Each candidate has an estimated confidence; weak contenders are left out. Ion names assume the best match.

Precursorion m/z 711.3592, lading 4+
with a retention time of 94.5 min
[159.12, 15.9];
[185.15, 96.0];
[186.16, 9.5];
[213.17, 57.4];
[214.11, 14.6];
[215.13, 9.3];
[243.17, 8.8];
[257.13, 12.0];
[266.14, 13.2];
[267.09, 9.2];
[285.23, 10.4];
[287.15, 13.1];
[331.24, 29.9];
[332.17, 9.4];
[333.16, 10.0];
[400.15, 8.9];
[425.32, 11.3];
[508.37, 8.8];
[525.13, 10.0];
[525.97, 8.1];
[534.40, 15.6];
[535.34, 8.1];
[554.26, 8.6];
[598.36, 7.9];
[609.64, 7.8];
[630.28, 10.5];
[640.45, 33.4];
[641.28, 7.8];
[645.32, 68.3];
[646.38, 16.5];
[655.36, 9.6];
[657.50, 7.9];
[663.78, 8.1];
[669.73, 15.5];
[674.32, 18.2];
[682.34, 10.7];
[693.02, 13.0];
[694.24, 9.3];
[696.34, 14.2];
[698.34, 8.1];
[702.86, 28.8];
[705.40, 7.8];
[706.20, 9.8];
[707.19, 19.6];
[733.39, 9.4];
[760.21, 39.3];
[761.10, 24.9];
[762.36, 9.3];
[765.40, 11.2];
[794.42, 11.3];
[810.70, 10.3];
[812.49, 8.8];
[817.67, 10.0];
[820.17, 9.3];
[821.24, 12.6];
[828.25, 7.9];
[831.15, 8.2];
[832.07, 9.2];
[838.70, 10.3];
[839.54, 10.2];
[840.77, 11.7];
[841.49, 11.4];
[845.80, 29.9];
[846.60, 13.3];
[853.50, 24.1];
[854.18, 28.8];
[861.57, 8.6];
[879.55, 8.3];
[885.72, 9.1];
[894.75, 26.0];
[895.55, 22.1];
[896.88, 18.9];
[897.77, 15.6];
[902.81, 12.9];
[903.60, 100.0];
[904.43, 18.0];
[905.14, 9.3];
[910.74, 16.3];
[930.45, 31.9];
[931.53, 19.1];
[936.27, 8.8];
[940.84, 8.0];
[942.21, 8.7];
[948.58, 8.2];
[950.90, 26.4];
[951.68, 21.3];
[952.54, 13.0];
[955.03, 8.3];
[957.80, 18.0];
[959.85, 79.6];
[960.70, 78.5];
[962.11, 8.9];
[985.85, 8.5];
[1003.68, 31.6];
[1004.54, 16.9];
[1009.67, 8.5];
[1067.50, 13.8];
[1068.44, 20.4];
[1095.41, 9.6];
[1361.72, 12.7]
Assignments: 159.12: immonium W, 257.13: a_2, 285.23: b_2, 333.16: y_2, 534.40: y_9(2+), 645.32: y_5, 646.38: y_5+i, 657.50: b_17(3+), 705.40: y_12(2+), 707.19: precursor-H2O(4+), 760.21: y_6, 761.10: y_6+i, 812.49: y_14(2+), 930.45: y_8, 931.53: y_8+i, 955.03: y_17(2+), 1003.68: y_18(2+), 1067.50: y_9 or y_19(2+)
Possible identities:
1) (ac)-IETWHKPDLGTLENVHGLDPNTWK, probability 65%
2) none of these, probability 35%
Precursor neutral mass: 2841.408 Da

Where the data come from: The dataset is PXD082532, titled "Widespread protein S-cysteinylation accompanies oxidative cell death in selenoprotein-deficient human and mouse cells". Organisms in this study: Homo sapiens and Mus musculus. Experimental condition: extract: in-gel tryptic digest. Enzyme used for proteolysis: trypsin. The instrument in this experiment was Orbitrap Fusion Lumos; ions were fragmented by HCD. Fragment tolerance: 0.5 m/z.